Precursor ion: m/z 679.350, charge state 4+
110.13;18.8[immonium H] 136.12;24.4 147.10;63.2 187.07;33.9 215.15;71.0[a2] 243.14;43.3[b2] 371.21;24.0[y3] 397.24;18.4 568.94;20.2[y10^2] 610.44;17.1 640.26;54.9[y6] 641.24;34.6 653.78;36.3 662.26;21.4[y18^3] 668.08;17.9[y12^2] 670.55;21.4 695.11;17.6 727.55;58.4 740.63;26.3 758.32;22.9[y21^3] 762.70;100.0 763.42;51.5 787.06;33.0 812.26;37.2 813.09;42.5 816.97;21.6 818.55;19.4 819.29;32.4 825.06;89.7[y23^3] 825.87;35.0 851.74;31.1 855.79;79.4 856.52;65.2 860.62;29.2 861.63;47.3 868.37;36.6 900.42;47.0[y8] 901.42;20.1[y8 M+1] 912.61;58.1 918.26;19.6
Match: LESLESADHTPTVPTHVFIPGDVPR
Estimated confidence: 0.90
Modified residues: none; Monoisotopic mass: 2713.3711 Da; Bonds covered: 8 of 24; From protein: Spatacsin (Spg11, Q3UHA3); Location: 362-386; Taxon: Mus musculus; Residues whose order the peaks leave open: L1-E2, S3-L4, E5-A7, D8-V13, P14-T15, H16-V17, F18-I19, P20-D22, V23-R25

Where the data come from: The sample originates from Mus musculus. Conditions of this sample: material: foetal testis; time: embryonic day 16.5; genotype: Spocd1 HA-tagged (Spocd1HA/+); treatment: benzonase; extract: anti-HA immunoprecipitation. The proteins had been digested by trypsin. Recorded with HCD fragmentation (instrument: Orbitrap Fusion Lumos). Low-resolution MS/MS; allow 0.5 m/z on fragment masses.